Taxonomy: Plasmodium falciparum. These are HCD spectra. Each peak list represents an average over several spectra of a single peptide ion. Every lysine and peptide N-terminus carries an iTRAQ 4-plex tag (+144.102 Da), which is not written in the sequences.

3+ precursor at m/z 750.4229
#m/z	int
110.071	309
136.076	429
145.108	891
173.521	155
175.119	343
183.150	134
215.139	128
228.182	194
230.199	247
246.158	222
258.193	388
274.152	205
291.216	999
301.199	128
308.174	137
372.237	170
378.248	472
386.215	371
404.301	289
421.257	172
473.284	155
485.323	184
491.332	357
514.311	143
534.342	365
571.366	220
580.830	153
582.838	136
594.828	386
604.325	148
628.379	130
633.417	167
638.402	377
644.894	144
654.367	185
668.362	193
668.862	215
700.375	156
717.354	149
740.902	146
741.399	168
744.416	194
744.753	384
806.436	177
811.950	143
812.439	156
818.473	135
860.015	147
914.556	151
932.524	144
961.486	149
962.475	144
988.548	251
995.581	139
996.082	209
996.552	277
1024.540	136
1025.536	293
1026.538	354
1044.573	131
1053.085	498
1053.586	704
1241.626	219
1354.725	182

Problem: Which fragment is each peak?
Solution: imm Y at 136.076; intact tag at 145.108; a1 at 246.158; b1 at 274.152; y1 at 291.216; y2 at 378.248; y3 at 491.332; b8²⁺ at 594.828; y4 at 638.402; b9²⁺ at 668.362; b9²⁺ isotope at 668.862; b5 at 717.354; precursor-H2O³⁺ at 744.416; precursor-NH3³⁺ at 744.753; b11²⁺ at 806.436; y6 at 914.556

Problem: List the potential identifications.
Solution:
  ESLNEAQKFYLFLSK - high

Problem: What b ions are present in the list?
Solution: b1, b5, b8, b9 and b11.